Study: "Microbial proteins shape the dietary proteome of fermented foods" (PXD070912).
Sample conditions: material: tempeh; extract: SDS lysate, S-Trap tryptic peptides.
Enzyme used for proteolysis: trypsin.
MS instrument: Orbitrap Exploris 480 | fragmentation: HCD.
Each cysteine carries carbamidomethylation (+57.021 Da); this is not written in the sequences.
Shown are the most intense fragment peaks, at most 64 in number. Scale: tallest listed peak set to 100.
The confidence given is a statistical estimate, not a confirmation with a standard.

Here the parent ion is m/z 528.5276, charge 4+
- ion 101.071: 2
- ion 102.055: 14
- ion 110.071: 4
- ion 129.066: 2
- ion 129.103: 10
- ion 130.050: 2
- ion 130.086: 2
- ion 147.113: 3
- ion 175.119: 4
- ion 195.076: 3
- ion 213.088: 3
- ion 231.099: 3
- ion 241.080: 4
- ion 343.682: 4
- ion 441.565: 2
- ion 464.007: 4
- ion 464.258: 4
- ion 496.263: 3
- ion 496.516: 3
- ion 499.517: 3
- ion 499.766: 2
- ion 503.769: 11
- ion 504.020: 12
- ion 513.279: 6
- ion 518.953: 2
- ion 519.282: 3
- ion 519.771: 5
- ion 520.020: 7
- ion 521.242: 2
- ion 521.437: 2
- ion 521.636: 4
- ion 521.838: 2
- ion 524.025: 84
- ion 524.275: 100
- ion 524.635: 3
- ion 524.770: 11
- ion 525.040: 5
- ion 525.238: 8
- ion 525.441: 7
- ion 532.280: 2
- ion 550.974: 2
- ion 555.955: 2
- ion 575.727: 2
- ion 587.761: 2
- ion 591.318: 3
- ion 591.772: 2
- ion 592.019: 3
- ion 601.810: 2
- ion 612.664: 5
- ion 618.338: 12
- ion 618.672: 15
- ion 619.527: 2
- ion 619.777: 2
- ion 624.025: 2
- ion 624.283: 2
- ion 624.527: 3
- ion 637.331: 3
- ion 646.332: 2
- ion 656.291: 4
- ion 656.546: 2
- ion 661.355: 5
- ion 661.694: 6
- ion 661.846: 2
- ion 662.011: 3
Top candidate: unassigned